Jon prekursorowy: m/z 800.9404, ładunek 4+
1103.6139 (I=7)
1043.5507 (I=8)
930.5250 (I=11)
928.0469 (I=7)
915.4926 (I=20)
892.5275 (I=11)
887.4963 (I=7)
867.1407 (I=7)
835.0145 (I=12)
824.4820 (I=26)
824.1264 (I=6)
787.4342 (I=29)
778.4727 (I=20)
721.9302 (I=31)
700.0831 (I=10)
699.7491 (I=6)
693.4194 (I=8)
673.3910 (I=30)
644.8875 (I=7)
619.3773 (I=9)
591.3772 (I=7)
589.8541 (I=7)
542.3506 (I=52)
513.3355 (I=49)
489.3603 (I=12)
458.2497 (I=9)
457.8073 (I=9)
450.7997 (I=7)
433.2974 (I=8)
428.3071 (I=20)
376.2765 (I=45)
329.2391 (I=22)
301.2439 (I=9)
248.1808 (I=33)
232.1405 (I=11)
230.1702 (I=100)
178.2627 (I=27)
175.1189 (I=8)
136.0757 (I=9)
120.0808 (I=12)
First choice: [TMT6plex]-VVNMNQQSDTADLLGGFK[TMT6plex]PVDHK[TMT6plex] [0.99]
Chemical formula: C132[13C]12H233N34[15N]3O42S
Calculated mass: 3199.7268 Da
Mass error: +1.8 ppm
Neutral mass: 3199.732 Da
Fragment annotation:
1103.6139 (I=7) = unassigned
1043.5507 (I=8) = b7
930.5250 (I=11) = unassigned
928.0469 (I=7) = y13^2
915.4926 (I=20) = b6
892.5275 (I=11) = y12^2
887.4963 (I=7) = a6
867.1407 (I=7) = unassigned
835.0145 (I=12) = y11^2
824.4820 (I=26) = y5
824.1264 (I=6) = unassigned
787.4342 (I=29) = b5
778.4727 (I=20) = y10^2
721.9302 (I=31) = y9^2
700.0831 (I=10) = unassigned
699.7491 (I=6) = unassigned
693.4194 (I=8) = y8^2
673.3910 (I=30) = b4
644.8875 (I=7) = unassigned
619.3773 (I=9) = internal GGFK[TMT6plex]
591.3772 (I=7) = y6^2
589.8541 (I=7) = unassigned
542.3506 (I=52) = b3
513.3355 (I=49) = y2
489.3603 (I=12) = unassigned
458.2497 (I=9) = unassigned
457.8073 (I=9) = unassigned
450.7997 (I=7) = unassigned
433.2974 (I=8) = unassigned
428.3071 (I=20) = b2
376.2765 (I=45) = y1
329.2391 (I=22) = b1
301.2439 (I=9) = a1
248.1808 (I=33) = unassigned
232.1405 (I=11) = unassigned
230.1702 (I=100) = tag ion
178.2627 (I=27) = unassigned
175.1189 (I=8) = unassigned
136.0757 (I=9) = unassigned
120.0808 (I=12) = imm F

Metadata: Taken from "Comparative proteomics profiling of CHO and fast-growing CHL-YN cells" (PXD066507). Organism: Cricetulus griseus. RIPA lysis, DTT/iodoacetamide, SP3 cleanup, on-bead trypsin digestion, TMT10plex labelling, pooling, basic reversed-phase fractionation into 24 fractions; nanoLC C18 90 min gradient, Orbitrap Fusion Lumos, data-dependent top-15 HCD MS2. Sample details: tmt channels: CHO-K1-IgG cells, CHL-YN-IgG cells, lung tissue (triplicates); fraction: 12. The proteins were cleaved with trypsin. Instrument and fragmentation method: Orbitrap Fusion Lumos, HCD.